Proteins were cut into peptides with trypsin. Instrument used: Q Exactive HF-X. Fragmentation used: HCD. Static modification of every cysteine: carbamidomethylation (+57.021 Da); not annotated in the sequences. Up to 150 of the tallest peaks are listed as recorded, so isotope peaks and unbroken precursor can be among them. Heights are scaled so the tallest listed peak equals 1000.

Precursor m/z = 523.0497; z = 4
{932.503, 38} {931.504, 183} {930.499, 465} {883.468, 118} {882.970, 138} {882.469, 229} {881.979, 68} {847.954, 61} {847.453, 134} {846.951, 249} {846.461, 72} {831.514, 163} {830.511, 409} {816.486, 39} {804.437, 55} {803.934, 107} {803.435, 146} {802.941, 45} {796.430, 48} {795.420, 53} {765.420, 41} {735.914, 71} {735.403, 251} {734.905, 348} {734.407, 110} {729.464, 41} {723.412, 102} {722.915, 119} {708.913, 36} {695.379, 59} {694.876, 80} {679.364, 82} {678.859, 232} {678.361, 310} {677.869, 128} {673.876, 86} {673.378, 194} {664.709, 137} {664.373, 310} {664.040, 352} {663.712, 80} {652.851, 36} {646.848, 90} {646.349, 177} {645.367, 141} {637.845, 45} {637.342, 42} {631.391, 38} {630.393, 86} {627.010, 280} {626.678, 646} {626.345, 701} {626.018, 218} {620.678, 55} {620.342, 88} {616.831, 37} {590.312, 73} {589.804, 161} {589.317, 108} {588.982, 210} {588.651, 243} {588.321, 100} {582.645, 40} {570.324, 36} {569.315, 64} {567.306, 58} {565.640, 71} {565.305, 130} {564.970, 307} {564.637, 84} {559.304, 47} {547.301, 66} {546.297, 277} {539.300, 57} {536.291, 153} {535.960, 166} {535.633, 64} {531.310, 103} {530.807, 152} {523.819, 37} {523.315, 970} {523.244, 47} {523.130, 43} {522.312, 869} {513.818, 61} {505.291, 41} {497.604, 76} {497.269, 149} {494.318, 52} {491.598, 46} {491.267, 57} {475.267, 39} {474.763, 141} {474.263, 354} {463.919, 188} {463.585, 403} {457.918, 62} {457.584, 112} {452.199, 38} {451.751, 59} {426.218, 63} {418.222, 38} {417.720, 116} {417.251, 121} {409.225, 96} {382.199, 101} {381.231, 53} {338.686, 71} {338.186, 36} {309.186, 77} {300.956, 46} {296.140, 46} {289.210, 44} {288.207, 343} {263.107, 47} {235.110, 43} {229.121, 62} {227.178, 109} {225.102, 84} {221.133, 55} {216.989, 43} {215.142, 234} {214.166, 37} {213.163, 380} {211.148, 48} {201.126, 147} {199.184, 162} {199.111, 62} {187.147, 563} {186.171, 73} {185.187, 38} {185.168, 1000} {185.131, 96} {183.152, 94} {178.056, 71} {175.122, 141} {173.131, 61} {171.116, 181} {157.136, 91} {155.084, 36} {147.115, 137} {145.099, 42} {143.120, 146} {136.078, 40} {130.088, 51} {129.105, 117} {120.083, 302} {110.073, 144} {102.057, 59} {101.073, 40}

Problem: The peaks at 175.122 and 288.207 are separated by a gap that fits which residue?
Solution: It works out to 113.085, which fits leucine or isoleucine (L/I) (residue mass 113.084).

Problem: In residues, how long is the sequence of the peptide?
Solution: 19 residues in total.

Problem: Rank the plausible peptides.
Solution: VLLASHLGRPN[Deamidated]GEVVEELR
How sure: strong

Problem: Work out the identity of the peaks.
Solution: 185.17 a2, 626.35 y17+++, 626.68 y17+++ M+1, 930.50 y8, 213.16 b2, 664.04 y18+++, 734.91 y13++, 288.21 y2, 664.37 y18+++ M+1, 678.36 y12++, 564.97 y15+++, 627.01 y17+++ M+2, 546.30 y4, 735.40 y13++ M+1, 846.95 y15++, 588.65 y16+++, 678.86 y12++ M+1, 882.47 y16++, 588.98 y16+++ M+1, 673.38 b13++, 931.50 y8 M+1, 171.12 internal-LG, 535.96 y14+++, 199.18 internal-LL-CO, 536.29 y14+++ M+1, 201.13 internal-EV-CO, 803.44 y14++, 143.12 internal-LG-CO, 110.07 imm(H), 175.12 y1, 645.37 y5, 882.97 y16++ M+1, 664.71 y18+++ M+2, 847.45 y15++ M+1, 565.31 y15+++ M+1, 417.25 y3, 722.92 b14++, 883.47 y16++ M+2, 227.18 internal-LL, 589.32 y16+++ M+2, 803.93 y14++ M+1, 723.41 b14++ M+1, 409.23 internal-LASH, 185.13 internal-LA, 157.14 internal-LA-CO, 673.88 b13++ M+1, 225.10 internal-SH, 679.36 y12++ M+2, 186.17 a2 M+1, 565.64 y15+++ M+2, 547.30 y4 M+1, 426.22 internal-GRPN[Deamidated], 229.12 internal-EV, 847.95 y15++ M+2, 513.82 b10-H2O++, 102.06 imm(E), 804.44 y14++ M+2, 296.14 internal-ASH, 289.21 y2 M+1, 932.50 y8 M+2, 214.17 b2 M+1, 338.19 internal-SHL

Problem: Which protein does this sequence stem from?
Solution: Phosphoglycerate kinase (pgk, A0A1D2KJJ8, Brochothrix thermosphacta), residues 54 to 72.

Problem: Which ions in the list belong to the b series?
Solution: b2, b13 and b14.

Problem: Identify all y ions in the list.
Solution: y1, y2, y3, y4, y5, y8, y12, y13, y14, y15, y16, y17 and y18.

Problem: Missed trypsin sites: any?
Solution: No site was missed.